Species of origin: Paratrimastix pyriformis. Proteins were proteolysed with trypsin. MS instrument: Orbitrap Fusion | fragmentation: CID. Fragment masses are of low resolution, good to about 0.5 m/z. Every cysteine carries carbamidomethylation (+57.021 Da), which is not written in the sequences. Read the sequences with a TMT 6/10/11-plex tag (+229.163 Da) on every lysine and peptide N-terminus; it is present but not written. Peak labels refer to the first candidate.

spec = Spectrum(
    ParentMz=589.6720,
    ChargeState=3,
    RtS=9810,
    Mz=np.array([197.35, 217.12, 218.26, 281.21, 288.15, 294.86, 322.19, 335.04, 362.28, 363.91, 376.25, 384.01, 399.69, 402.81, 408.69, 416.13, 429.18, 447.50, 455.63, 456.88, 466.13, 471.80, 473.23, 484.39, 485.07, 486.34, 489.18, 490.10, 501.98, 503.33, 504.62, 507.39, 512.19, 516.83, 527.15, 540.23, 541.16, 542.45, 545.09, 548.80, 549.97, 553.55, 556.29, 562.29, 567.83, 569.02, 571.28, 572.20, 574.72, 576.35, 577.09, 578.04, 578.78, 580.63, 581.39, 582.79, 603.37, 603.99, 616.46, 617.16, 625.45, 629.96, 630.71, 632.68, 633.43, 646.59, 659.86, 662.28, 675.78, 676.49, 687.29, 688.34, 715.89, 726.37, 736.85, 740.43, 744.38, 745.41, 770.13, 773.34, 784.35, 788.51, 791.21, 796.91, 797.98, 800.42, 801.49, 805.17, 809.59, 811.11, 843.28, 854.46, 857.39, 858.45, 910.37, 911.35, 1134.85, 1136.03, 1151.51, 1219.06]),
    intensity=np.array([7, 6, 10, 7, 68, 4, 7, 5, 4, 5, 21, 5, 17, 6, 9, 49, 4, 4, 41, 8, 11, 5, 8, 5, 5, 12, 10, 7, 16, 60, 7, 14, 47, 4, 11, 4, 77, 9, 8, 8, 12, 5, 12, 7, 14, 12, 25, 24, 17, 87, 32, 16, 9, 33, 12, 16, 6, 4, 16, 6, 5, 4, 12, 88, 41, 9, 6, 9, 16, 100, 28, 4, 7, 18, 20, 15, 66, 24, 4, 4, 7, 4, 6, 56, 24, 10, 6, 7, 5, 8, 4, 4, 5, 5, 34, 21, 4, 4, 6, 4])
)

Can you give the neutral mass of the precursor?
Neutral mass = 3 × (m/z − 1.00728) = 1765.994 Da.

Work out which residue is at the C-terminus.
That is arginine (R).

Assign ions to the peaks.
y(2) +LR 288.15 | y(3) +Q 416.13 | y(6) +ALS 687.29 | y(7) +G 744.38 | y(8) +I 857.39 | y(8)^2 429.18 | b(6) 910.37 | b(6)^2 455.63 | b(7)^2 +I 512.19 | b(8)^2 +G 541.16 | b(9) +A 1151.51 | b(9)^2 576.35 | b(10)^2 +L 632.68 | b(11)^2 +S 676.49 | b(12)^2 +Q 740.43 | b(13)^2 +L 796.91 | y(4) or b(7)-18^2 503.33 | b(4) or y(7)-18 726.37 | y(6) 13C 688.34 | y(7) 13C 745.41 | b(6) 13C 911.35

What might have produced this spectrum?
FSDFALIGALSQLR
Chance of being right: 0.99

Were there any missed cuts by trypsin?
It has none.